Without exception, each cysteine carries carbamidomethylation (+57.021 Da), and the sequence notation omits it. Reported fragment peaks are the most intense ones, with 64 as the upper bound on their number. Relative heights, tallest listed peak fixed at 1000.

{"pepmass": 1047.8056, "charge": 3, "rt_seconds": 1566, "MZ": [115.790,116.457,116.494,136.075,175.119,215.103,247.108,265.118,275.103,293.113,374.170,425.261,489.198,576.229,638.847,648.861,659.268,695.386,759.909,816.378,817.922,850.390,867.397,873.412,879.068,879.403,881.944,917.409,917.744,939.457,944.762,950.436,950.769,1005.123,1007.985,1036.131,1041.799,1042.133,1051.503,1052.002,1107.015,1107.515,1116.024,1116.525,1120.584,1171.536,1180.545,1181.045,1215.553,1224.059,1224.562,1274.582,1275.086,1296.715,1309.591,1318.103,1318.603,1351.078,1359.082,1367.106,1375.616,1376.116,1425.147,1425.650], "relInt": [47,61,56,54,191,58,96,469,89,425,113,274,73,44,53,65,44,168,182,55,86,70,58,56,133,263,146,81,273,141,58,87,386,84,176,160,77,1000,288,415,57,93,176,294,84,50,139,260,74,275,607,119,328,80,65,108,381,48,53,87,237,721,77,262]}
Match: EYVN(+0.98)STSEESHDEDEIRPVQQQDLHR
Probability correct: 0.98
Runners-up: n/a
PTMs: deamidation on N4
Elemental formula: C129H197N39O53
Precursor error: +1.0 ppm
Explained intensity: 75%
Bonds covered: 17 of 25
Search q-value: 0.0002
Organism: Homo sapiens
Observed mass: 3140.395 Da
Fragment annotation:
136.075  imm. Y
175.119  y1
215.103  int(VN(+0.98))
265.118  a2
275.103  b2-H2O
293.113  b2
374.170  b3-H2O
425.261  y3
489.198  b4-H2O
576.229  b5-H2O
638.847  y10 2+
695.386  y11 2+
759.909  y12 2+
881.944  y14 2+
917.409  y23 3+
939.457  y15 2+
950.436  y24 3+
1007.985  y16 2+
1041.799  precursor-H2O 3+
1042.133  precursor-NH3 3+
1051.503  y17 2+
1052.002  y17 2+ isotope
1107.015  y18-H2O 2+
1107.515  y18-NH3 2+
1116.024  y18 2+
1116.525  y18 2+ isotope
1120.584  y9
1171.536  y19-H2O 2+
1180.545  y19 2+
1181.045  y19 2+ isotope
1215.553  y20-NH3 2+
1224.059  y20 2+
1224.562  y20 2+ isotope
1274.582  y21 2+
1275.086  y21 2+ isotope
1309.591  y22-NH3 2+
1318.103  y22 2+
1359.082  b23 2+
1367.106  y23-NH3 2+
1375.616  y23 2+
1376.116  y23 2+ isotope
1425.147  y24 2+

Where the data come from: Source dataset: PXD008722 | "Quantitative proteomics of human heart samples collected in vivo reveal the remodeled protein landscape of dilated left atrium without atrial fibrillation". The sample material stems from Homo sapiens. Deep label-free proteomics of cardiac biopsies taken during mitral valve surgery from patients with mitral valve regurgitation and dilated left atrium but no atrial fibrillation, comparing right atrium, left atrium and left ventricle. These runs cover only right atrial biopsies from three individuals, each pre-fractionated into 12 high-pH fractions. Sample conditions: material: right atrium biopsy; clinical group: mitral valve regurgitation; fraction: 6. Proteins were cut into peptides with trypsin. Instrument and fragmentation method: Q Exactive, HCD.